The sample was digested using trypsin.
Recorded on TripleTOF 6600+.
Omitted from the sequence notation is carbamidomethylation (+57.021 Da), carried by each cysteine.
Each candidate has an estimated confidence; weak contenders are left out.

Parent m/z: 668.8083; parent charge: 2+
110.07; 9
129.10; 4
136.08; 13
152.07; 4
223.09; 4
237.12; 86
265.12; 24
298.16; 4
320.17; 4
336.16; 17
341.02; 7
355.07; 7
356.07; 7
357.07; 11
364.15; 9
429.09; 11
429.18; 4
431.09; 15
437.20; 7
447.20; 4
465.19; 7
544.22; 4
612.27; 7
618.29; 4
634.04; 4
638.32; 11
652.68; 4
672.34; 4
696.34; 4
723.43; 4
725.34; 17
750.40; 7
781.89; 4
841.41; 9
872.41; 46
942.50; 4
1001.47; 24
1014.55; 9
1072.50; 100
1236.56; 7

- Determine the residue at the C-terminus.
  Lysine, written K.

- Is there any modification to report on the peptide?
  Modifications to report: none.

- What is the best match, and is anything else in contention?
  1) TYAEFSETNFK	0.99

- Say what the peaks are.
  1072.50 (y9), 237.12 (a2), 872.41 (y7), 1001.47 (y8), 265.12 (b2), 336.16 (b3), 725.34 (y6), 136.08 (imm Y), 638.32 (y5), 465.19 (b4), 437.20 (a4), 612.27 (b5), 129.10 (y1-18), 447.20 (b4-18), 618.29 (y10^2+)